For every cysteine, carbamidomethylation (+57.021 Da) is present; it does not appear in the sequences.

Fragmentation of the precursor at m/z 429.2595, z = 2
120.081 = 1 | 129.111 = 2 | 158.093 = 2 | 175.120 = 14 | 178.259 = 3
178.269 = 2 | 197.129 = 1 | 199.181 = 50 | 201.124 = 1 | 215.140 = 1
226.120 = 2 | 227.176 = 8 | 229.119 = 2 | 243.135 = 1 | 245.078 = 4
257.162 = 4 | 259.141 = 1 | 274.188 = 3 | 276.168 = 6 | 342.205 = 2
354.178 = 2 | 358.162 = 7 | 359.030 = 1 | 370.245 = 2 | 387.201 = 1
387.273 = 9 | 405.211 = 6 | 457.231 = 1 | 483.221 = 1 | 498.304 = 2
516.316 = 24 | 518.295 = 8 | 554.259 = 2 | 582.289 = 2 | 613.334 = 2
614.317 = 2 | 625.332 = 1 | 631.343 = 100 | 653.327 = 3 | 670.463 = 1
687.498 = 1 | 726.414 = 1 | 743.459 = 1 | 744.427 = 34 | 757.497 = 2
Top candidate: LLDELVR
Match probability: 0.99
Mods: none; Molecular formula: C38H68N10O12; Mass error: +3.1 ppm; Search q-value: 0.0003; Precursor neutral mass: 856.504 Da; Order not shown by the fragments: none
Matched peaks: [(158.093, "y1-17"), (175.120, "y1"), (199.181, "a2"), (201.124, "int LD-28"), (215.140, "int EL-28"), (227.176, "b2"), (229.119, "int LD"), (243.135, "int EL"), (245.078, "int DE"), (257.162, "y2-17"), (274.188, "y2"), (342.205, "b3"), (358.162, "int LDE"), (370.245, "y3-17"), (387.273, "y3"), (457.231, "int DELV"), (498.304, "y4-18"), (516.316, "y4"), (613.334, "y5-18"), (614.317, "y5-17"), (631.343, "y5"), (726.414, "y6-18"), (744.427, "y6")]

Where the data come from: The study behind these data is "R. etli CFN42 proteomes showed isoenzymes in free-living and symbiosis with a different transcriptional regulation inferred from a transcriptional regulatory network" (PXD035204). Species of origin: Rhizobium etli CFN 42. Sample conditions: strain: CFN42; material: bacteroids from root nodules; setting: symbiosis with Phaseolus vulgaris; time: 18 days post-inoculation. Protein cleavage by trypsin. Fragmentation: HCD; instrument: LTQ.